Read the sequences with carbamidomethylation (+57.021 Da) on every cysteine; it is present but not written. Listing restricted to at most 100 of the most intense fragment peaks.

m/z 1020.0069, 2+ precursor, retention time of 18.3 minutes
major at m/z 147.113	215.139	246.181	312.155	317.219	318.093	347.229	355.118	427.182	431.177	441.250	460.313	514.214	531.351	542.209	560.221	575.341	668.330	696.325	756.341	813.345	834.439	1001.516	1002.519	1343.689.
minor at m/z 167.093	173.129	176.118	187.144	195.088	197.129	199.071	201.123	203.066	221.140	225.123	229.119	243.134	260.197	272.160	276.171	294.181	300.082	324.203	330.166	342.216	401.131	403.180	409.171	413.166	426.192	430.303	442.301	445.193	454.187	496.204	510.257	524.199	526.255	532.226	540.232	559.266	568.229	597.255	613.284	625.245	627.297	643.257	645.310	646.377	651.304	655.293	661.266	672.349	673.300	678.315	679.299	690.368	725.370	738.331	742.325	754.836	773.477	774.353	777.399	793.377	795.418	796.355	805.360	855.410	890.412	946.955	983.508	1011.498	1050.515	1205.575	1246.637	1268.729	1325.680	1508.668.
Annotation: {"147.113": "y1+ +K", "260.197": "y2+ +L", "317.219": "y3+ +G", "430.303": "y4+ +L", "531.351": "y5+ +T", "646.377": "y6+ +D", "834.439": "y8+ +GM", "1050.515": "y10+ +TD", "1246.637": "y12+ +PV", "1343.689": "y13+ +P", "672.349": "y13++", "342.216": "b3+ +KNV", "559.266": "b5+ +CG", "696.325": "b6+ +H", "793.377": "b7+ +P", "1205.575": "b11+", "1508.668": "b14+ +GMD", "754.836": "b14++", "805.360": "b15++ +T", "890.412": "b17++ +LG", "946.955": "b18++ +L", "1325.680": "y13-H2O+", "324.203": "b3-H2O+", "678.315": "b6-H2O+", "679.299": "b6-NH3+", "796.355": "b15-H2O++", "668.330": "a6+", "1011.498": "prec-NH3++", "272.160": "internal TLG", "294.181": "internal PPV", "312.155": "internal DTL-H2O", "330.166": "internal DTL", "355.118": "internal CGH", "454.187": "internal VCGH", "510.257": "internal PPVTD"}
Leading candidate: KNVCGHPPVTDGMDTLGLK
Certainty: 0.99
Other possibilities: -
PTMs: only the fixed ones; Elemental formula: C86H143N25O28S2; Calculated mass: 2037.9976 Da; Precursor mass error: +0.8 ppm; Intensity explained: 42%; Bond coverage: 12 of 18; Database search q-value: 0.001

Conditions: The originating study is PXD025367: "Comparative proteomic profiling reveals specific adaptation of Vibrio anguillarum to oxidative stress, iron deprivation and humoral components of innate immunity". Cleavage enzyme: trypsin. Note that the data were acquired on Q Exactive with HCD fragmentation.